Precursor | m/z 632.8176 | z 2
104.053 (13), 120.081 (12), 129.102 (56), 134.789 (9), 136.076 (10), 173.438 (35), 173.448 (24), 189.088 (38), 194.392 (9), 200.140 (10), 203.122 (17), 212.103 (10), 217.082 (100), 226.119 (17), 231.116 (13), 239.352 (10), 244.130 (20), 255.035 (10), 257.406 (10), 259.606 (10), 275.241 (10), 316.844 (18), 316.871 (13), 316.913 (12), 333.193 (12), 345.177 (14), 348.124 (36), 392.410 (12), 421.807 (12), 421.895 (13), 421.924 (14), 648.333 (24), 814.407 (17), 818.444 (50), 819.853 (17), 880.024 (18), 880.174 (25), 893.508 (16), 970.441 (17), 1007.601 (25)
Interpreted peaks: 333.193 = y(2) +KW, 648.333 = y(5) +VTD, 818.444 = y(7) +AV, 217.082 = b(2) +SE, 348.124 = b(3) +M, 189.088 = a(2), 345.177 = int(TDK), 104.053 = imm(M)
Rank 1: SEMVAVVTDKW (prob. 0.98)
Explained intensity: 36%
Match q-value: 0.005
Protein match: Semaphorin-3C (SEMA3C, Q99985)
Residues: 664-674
Species: Homo sapiens
Neutral mass: 1263.621 Da

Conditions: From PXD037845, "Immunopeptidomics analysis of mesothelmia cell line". In terms of species, the sample is from Homo sapiens. HLA class I immunopeptidome of a patient-derived epithelioid mesothelioma cell line, explored to find candidate tumor antigens (cancer testis antigens, endogenous retrovirus-derived and modified peptides) for vaccines. HLA-I peptides were immunoprecipitated from one cell line and fractionated into 10 pooled RP-HPLC fractions, each analysed by LC-MS/MS. Digestion protocol: none (no protease). The mass spectrometer used for acquisition was Orbitrap Fusion.